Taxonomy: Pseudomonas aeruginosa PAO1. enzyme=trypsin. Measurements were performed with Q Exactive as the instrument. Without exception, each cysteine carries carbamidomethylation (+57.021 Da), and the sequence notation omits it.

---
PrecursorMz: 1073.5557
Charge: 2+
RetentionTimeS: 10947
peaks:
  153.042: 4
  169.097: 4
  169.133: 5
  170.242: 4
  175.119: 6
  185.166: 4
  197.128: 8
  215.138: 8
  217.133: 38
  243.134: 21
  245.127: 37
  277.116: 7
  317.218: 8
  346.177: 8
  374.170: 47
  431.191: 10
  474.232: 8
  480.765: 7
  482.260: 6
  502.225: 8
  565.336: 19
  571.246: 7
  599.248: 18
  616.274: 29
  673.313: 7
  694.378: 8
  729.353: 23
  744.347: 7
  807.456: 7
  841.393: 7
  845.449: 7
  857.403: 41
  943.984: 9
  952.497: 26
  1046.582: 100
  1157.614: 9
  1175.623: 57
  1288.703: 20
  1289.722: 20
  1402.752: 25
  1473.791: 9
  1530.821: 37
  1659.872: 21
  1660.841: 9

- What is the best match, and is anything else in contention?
    IEPFEGANIEPAALEFTGIK (high)

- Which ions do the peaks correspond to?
  169.097 → internal PA
215.138 → a2+
217.133 → internal PF-CO
243.134 → b2+
245.127 → internal PF
277.116 → internal FE
317.218 → y3+
374.170 → internal EPF
431.191 → internal PFEG
482.260 → internal PAALE
502.225 → internal PFEGA
565.336 → y5+
616.274 → internal PFEGAN
673.313 → b6+
694.378 → y6+
744.347 → b7+
807.456 → y7+
943.984 → y18-NH3++
952.497 → y18++
1046.582 → y10+
1157.614 → y11-H2O+
1175.623 → y11+
1288.703 → y12+
1402.752 → y13+
1473.791 → y14+
1530.821 → y15+
1659.872 → y16+

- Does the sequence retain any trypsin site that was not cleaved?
  There are none.

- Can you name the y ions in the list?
  y3, y5, y6, y7, y10, y11, y12, y13, y14, y15, y16 and y18.

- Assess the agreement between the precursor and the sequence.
  The theoretical m/z is 1073.5570, which gives an error of -1.2 ppm.

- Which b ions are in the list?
  b2, b6 and b7.